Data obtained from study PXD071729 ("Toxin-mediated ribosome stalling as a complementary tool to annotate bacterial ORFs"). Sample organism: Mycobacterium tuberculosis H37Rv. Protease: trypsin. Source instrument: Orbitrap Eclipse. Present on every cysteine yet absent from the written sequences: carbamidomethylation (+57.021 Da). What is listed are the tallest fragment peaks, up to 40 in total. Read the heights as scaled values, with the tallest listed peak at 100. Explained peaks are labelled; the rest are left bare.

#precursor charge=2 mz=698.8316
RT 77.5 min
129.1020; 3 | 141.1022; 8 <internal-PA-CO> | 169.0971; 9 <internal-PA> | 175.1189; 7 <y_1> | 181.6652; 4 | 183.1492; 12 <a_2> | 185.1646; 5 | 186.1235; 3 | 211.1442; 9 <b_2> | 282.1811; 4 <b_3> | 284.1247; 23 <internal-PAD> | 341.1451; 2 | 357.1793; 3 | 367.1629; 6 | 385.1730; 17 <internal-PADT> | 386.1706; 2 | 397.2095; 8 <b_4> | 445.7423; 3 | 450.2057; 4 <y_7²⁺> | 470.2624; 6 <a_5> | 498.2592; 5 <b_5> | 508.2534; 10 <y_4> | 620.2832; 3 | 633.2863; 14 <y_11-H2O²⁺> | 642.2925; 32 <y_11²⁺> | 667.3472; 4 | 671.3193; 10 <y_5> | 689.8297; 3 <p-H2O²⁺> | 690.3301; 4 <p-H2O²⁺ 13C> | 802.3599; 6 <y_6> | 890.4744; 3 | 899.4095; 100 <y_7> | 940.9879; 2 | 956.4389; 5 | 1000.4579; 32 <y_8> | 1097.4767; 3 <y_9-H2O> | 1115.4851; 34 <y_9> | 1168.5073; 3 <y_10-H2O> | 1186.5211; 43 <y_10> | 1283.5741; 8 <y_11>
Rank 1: LPADTPMYGFER (secure, 99%)
Theoretical neutral mass: 1395.6493 Da
Error: -0.5 ppm
Intensity explained: 89%
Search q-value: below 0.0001
From protein: Polyketide synthase Pks13 (pks13, I6X8D2)
Location: 1491-1502
Observed mass: 1395.649 Da